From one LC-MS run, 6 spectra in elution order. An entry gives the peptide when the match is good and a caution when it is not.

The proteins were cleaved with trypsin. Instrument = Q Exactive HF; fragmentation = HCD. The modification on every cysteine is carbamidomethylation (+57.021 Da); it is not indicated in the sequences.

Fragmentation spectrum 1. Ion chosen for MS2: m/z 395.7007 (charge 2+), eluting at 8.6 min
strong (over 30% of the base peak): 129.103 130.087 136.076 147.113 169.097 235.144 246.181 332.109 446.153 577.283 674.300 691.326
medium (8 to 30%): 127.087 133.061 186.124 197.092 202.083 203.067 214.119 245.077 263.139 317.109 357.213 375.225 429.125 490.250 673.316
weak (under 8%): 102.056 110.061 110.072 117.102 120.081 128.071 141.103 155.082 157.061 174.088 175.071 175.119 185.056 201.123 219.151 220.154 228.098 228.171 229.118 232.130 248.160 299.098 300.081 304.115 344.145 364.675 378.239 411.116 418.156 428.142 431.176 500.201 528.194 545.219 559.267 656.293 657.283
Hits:
1) VNSDEVK, 99%
Matched intensity: 71%
Annotated peaks: 147.113: y1+, 246.181: y2+, 375.225: y3+, 490.250: y4+, 577.283: y5+, 691.326: y6+, 214.119: b2+, 545.219: b5+, 129.103: y1-H2O+, 130.087: y1-NH3+, 228.171: y2-H2O+, 357.213: y3-H2O+, 559.267: y5-H2O+, 673.316: y6-H2O+, 674.300: y6-NH3+, 197.092: b2-NH3+, 528.194: b5-NH3+, 186.124: a2+, 174.088: internal NS-CO, 175.071: internal SD-CO, 185.056: internal SD-H2O, 201.123: internal EV-CO, 202.083: internal NS, 203.067: internal SD, 229.118: internal EV, 245.077: internal DE, 299.098: internal NSD-H2O, 317.109: internal NSD, 332.109: internal SDE, 344.145: internal DEV, 431.176: internal SDEV, 446.153: internal NSDE, 102.056: imm. E

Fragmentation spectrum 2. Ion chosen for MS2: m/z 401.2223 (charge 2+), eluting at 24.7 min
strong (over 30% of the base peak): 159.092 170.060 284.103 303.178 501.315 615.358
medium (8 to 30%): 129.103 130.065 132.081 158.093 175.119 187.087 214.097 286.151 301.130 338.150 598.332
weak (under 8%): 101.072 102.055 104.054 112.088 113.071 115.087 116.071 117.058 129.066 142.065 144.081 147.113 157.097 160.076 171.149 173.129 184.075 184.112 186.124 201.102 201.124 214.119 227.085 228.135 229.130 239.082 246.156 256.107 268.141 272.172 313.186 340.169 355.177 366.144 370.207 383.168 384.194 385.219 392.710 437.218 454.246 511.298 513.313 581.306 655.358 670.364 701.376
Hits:
1) WNVVGAR, 99%
Matched intensity: 60%
Annotated peaks: 175.119: y1+, 246.156: y2+, 303.178: y3+, 501.315: y5+, 615.358: y6+, 301.130: b2+, 158.093: y1-NH3+, 229.130: y2-NH3+, 286.151: y3-NH3+, 385.219: y4-NH3+, 598.332: y6-NH3+, 284.103: b2-NH3+, 383.168: b3-NH3+, 392.710: precursor-NH3++, 101.072: internal GA-CO, 129.066: internal GA, 129.103: internal VG-CO, 157.097: internal VG, 186.124: internal NV-CO, 214.119: internal NV, 228.135: internal VGA, 313.186: internal NVV, 370.207: internal NVVG, 112.088: imm. R-NH3, 159.092: imm. W

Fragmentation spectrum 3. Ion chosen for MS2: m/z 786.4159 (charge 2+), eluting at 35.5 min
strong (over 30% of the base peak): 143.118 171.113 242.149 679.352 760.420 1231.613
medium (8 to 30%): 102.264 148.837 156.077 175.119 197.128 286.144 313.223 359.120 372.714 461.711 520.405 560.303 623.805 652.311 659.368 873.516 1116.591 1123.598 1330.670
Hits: no confident match

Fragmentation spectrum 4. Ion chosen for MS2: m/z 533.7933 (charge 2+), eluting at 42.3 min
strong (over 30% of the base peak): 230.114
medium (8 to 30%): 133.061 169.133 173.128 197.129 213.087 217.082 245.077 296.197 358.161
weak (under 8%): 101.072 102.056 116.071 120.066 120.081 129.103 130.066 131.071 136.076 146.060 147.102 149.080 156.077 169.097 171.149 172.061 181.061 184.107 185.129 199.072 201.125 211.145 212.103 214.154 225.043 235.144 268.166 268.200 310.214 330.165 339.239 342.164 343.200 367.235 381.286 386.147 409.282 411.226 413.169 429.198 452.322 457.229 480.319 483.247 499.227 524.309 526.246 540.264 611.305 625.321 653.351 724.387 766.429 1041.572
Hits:
1) DEIAPVVIPN, 99%
Matched intensity: 78%
Annotated peaks: 133.061: y1+, 230.114: y2+, 343.200: y3+, 245.077: b2+, 358.161: b3+, 429.198: b4+, 526.246: b5+, 625.321: b6+, 724.387: b7+, 212.103: y2-H2O+, 213.087: y2-NH3+, 524.309: y5-NH3+, 217.082: a2+, 330.165: a3+, 169.097: internal AP, 169.133: internal PV-CO, 185.129: internal IA, 197.129: internal PV, 211.145: internal IP, 268.166: internal APV, 296.197: internal PVV, 310.214: internal VIP, 367.235: internal APVV, 409.282: internal PVVI, 411.226: internal EIAP, 102.056: imm. E

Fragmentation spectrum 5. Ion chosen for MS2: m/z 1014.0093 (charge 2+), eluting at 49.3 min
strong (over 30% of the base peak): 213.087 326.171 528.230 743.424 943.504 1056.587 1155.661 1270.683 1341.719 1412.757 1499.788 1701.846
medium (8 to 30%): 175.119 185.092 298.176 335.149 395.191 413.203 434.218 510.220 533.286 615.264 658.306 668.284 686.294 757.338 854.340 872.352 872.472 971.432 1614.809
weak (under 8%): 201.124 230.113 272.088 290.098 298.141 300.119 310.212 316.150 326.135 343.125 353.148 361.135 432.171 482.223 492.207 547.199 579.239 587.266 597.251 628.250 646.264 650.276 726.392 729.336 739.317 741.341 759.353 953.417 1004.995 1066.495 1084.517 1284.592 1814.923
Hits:
1) PDISDSAADVLAEPIVVCR, 99%
Matched intensity: 90%
Annotated peaks: 175.119: y1+, 335.149: y2+, 434.218: y3+, 533.286: y4+, 743.424: y6+, 872.472: y7+, 943.504: y8+, 1056.587: y9+, 1155.661: y10+, 1270.683: y11+, 1341.719: y12+, 1412.757: y13+, 1499.788: y14+, 1614.809: y15+, 1701.846: y16+, 1814.923: y17+, 213.087: b2+, 326.171: b3+, 413.203: b4+, 528.230: b5+, 615.264: b6+, 686.294: b7+, 757.338: b8+, 971.432: b10+, 1084.517: b11+, 1284.592: b13+, 726.392: y6-NH3+, 395.191: b4-H2O+, 510.220: b5-H2O+, 597.251: b6-H2O+, 668.284: b7-H2O+, 953.417: b10-H2O+, 185.092: a2+, 298.176: a3+, 587.266: a6+, 658.306: a7+, 1004.995: precursor-H2O++, 201.124: internal IS, 230.113: internal SAA, 272.088: internal SDS-H2O, 290.098: internal SDS, 298.141: internal AEP, 310.212: internal PIV, 316.150: internal DIS, 361.135: internal SDSA

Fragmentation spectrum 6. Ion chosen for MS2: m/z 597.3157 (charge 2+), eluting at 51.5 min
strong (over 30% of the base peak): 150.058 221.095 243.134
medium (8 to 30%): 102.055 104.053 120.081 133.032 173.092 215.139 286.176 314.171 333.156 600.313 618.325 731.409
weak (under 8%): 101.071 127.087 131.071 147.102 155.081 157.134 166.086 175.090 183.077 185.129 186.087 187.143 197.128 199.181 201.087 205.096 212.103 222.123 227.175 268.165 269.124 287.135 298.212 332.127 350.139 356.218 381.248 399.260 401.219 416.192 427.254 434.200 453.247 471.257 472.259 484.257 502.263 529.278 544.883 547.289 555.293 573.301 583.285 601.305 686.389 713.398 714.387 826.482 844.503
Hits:
1) FGQTLAILEAM, 99%
Matched intensity: 83%
Annotated peaks: 150.058: y1+, 221.095: y2+, 350.139: y3+, 205.096: b2+, 333.156: b3+, 434.200: b4+, 547.289: b5+, 618.325: b6+, 731.409: b7+, 332.127: y3-H2O+, 416.192: b4-H2O+, 529.278: b5-H2O+, 600.313: b6-H2O+, 713.398: b7-H2O+, 714.387: b7-NH3+, 826.482: b8-H2O+, 157.134: internal LA-CO, 173.092: internal EA-CO, 183.077: internal EA-H2O, 185.129: internal LA, 186.087: internal GQ, 187.143: internal TL-CO, 197.128: internal TL-H2O, 199.181: internal IL-CO, 201.087: internal EA, 215.139: internal TL, 227.175: internal IL, 243.134: internal LE, 268.165: internal TLA-H2O, 269.124: internal GQT-H2O, 286.176: internal TLA, 287.135: internal GQT, 298.212: internal LAI, 314.171: internal LEA, 356.218: internal ILE, 399.260: internal TLAI, 427.254: internal AILE, 101.071: imm. Q, 102.055: imm. E, 104.053: imm. M, 120.081: imm. F